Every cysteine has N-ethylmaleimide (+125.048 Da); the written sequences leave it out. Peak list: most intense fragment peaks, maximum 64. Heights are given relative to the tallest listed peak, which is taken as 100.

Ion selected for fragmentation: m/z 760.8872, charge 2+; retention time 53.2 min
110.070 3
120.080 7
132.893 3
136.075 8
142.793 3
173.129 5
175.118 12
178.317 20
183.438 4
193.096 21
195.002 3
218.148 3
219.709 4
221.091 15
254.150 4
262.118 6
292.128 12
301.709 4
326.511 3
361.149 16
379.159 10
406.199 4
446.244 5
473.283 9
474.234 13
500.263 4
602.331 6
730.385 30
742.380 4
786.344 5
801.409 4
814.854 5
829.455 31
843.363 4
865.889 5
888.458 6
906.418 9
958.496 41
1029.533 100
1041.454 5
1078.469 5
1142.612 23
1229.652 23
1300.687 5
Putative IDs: {"GYASIAEVQENAIR": "near certain, 99%"}
Mods: none; Explained intensity: 73%; Cleavages seen: 10 of 13; From protein: 5-aminolevulinate synthase (FGENESH: predicted gene_1.272, A0A0K3CB84); Taxon: Rhodotorula toruloides; Measured neutral mass: 1519.760 Da; Order not shown by the fragments: G1-Y2, N11-I13
Assigned peaks:
136.075	imm. Y
175.118	y1
193.096	a2
221.091	b2
292.128	b3
361.149	b4-H2O
379.159	b4
473.283	y4
474.234	b5-H2O
602.331	y5
730.385	y6
829.455	y7
958.496	y8
1029.533	y9
1142.612	y10
1229.652	y11
1300.687	y12

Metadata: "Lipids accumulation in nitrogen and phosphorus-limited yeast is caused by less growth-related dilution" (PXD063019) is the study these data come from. The study covers Yarrowia lipolytica and Rhodotorula toruloides. Digestion protease: trypsin. The experiment used HCD for fragmentation.